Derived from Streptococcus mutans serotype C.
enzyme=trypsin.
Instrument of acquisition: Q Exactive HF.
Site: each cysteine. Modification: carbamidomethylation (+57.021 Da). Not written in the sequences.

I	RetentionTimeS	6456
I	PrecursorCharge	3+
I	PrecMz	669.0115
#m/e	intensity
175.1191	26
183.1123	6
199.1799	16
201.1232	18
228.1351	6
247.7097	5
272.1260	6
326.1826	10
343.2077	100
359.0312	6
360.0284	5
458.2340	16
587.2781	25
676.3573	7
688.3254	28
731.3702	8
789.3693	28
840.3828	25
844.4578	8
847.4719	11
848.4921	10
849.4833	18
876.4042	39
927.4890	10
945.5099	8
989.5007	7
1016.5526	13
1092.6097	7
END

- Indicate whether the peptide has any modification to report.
  Yes; deamidation on N7.

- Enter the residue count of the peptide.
  20 amino acid residues.

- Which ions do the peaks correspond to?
  - 175.1191: y1 +R
- 343.2077: y3 +PA
- 458.2340: y4 +D
- 587.2781: y5 +E
- 688.3254: y6 +T
- 789.3693: y7 +T
- 876.4042: y8 +S
- 989.5007: y9 +L
- 731.3702: b8
- 844.4578: b9 +L
- 945.5099: b10 +T
- 1016.5526: b11 +A
- 326.1826: y3-NH3
- 927.4890: b10-H2O
- 183.1123: internal LS-H2O
- 201.1232: internal LS
- 228.1351: internal GIG

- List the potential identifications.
  #1 IGIGGFN[Deamidated]ALTALSTTEDPAR (prob. 0.85)
#2 another sequence or form (prob. 0.15)